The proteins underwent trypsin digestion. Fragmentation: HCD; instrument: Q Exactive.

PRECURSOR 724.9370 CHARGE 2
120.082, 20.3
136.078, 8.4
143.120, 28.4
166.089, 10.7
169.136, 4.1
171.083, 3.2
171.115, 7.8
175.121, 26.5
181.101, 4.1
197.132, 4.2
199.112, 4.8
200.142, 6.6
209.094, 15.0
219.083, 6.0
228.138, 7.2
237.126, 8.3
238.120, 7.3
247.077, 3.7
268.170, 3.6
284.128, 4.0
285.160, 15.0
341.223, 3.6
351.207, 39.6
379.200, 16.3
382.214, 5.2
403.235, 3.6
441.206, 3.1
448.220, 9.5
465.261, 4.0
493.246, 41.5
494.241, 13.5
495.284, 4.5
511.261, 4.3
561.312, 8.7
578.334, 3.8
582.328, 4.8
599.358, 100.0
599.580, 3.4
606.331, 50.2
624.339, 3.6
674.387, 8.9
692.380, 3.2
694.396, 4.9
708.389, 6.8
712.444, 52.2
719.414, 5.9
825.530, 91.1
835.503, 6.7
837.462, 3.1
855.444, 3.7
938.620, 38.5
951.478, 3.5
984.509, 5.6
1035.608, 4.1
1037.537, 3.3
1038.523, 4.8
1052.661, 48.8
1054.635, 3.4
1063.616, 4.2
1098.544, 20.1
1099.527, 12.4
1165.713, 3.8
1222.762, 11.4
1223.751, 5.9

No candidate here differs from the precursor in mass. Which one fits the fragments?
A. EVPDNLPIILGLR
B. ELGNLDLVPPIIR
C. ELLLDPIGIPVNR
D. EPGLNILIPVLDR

D. The matched b and y ions number 2 for A, 1 for B, 1 for C and 11 for D.

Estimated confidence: 99%
Peaks accounted for: 175.12: y1+ +R | 403.24: y3+ +LD | 599.36: y5+ +PV | 712.44: y6+ +I | 825.53: y7+ +L | 938.62: y8+ +I | 1052.66: y9+ +N | 1222.76: y11+ +GL | 284.13: b3+ +EPG | 511.26: b5+ +LN | 624.34: b6+ +I | 582.33: y5-NH3+ | 209.09: b2-H2O+ | 379.20: b4-H2O+ | 493.25: b5-H2O+ | 606.33: b6-H2O+ | 719.41: b7-H2O+ | 199.11: a2+ | 143.12: GL-CO internal | 169.14: PV-CO internal | 171.12: GL internal | 197.13: PV internal | 200.14: LN-CO internal | 228.14: LN internal | 268.17: PGL internal | 285.16: GLN internal | 341.22: LNI internal | 382.21: PGLN internal